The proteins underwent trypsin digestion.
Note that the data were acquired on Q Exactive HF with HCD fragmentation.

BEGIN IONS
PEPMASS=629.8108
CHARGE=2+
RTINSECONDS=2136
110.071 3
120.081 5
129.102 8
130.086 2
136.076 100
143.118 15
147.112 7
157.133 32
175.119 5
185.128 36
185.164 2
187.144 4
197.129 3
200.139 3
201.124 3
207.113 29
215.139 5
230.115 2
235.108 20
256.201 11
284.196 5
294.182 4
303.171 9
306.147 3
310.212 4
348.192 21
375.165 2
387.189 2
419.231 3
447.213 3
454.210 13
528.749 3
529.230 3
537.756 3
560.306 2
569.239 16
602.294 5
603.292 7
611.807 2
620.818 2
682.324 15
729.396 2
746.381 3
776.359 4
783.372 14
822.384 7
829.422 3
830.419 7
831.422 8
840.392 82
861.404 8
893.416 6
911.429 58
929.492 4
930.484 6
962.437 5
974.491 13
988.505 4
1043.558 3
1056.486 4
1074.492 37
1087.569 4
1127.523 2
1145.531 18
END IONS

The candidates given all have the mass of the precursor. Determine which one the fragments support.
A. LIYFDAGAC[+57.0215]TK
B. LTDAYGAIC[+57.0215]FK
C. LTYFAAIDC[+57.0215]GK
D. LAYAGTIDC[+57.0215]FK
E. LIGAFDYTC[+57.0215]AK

Candidate D, LAYAGTIDC[+57.0215]FK. Tally of matched b and y ions: 2 for A, 5 for B, 3 for C, 14 for D and 3 for E.

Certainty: confident, 99%
Fragment ions:
147.112,y1
294.182,y2
454.210,y3
569.239,y4
682.324,y5
783.372,y6
840.392,y7
911.429,y8
1074.492,y9
537.756,y9 2+
1145.531,y10
185.128,b2
348.192,b3
419.231,b4
129.102,y1-H2O
130.086,y1-NH3
822.384,y7-H2O
893.416,y8-H2O
447.213,y8-H2O 2+
1056.486,y9-H2O
528.749,y9-H2O 2+
1127.523,y10-H2O
157.133,a2
187.144,int(TI-CO)
197.129,int(TI-H2O)
207.113,int(AY-CO)
215.139,int(TI)
230.115,int(AGT)
235.108,int(AY)
306.147,int(AYA)
387.189,int(GTID)
120.081,immonium F
136.076,immonium Y